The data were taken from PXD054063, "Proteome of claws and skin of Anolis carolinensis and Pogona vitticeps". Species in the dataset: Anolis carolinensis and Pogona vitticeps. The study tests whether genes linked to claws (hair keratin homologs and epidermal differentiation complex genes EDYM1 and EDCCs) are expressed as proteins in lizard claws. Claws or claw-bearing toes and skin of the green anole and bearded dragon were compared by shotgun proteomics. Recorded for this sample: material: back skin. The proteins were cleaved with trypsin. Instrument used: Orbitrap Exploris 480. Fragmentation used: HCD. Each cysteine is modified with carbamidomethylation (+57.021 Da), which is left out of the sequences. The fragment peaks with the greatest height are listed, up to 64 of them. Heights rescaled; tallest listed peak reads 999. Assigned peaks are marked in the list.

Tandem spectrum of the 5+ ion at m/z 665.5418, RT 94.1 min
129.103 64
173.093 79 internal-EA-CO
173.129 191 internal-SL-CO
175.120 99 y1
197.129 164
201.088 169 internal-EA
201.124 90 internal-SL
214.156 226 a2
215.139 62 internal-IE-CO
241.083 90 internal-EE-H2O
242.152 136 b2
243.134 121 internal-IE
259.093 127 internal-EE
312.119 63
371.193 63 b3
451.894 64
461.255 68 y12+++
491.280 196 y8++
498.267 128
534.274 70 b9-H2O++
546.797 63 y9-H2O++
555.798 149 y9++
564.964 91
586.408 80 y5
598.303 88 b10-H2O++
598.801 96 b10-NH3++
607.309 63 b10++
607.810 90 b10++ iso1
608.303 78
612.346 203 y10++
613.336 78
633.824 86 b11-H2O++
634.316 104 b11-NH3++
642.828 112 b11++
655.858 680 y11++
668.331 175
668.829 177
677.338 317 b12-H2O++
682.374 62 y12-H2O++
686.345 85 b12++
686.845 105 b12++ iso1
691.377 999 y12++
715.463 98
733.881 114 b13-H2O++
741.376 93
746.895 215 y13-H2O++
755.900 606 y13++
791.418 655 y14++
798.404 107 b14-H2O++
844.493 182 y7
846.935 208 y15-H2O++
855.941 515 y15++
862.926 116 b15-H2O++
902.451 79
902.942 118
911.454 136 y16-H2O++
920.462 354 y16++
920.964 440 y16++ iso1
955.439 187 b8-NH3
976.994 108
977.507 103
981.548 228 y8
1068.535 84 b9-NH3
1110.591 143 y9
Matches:
1. QIEQEKSELQASLEEAEASLEHEEGKILR, 99%
PTMs: none
Formula: C140H231N39O54
Intensity explained: 85%
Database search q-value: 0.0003